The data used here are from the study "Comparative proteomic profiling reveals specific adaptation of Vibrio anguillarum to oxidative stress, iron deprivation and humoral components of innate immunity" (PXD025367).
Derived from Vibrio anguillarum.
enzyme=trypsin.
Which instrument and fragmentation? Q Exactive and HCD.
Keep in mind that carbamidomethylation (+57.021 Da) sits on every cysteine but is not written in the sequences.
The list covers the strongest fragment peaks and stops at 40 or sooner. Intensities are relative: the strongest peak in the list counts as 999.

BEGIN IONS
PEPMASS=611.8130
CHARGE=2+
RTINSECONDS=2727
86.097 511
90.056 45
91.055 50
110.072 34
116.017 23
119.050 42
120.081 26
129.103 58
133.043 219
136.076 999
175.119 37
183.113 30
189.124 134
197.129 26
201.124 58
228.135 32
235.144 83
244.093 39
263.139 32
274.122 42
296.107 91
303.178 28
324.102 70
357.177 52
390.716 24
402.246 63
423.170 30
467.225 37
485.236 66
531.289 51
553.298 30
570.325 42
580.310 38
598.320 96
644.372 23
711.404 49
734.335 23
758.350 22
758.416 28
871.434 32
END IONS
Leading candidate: AGLGGEIICYVA
Assignment confidence: 99%
Modified residues: only the fixed ones; Monoisotopic mass: 1221.6064 Da; Intensity explained: 80%; Bond coverage: 6 of 11; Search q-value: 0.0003
Peak annotations: y1 +A = 90.06, y2 +V = 189.12, b6 = 485.24, b7 +I = 598.32, b8 +I = 711.40, b9 +C = 871.43, b6-H2O = 467.23, b7-H2O = 580.31, a7 = 570.33, internal GLG = 228.14, internal YV-CO = 235.14, internal GGE = 244.09, internal YV = 263.14, internal IC = 274.12, internal CY-CO = 296.11, internal CY = 324.10, internal LGGE = 357.18, internal CYV = 423.17, immonium L/I = 86.10, immonium C(cam) = 133.04, immonium Y = 136.08
Likely co-fragmented peptide: DLKDFDLDINLEVAGR, charge 3, m/z 611.65; its peaks: y1 = 175.12, y3 = 303.18, y4 = 402.25, y5 = 531.29, y6 = 644.37, b6 = 734.34, y7 = 758.42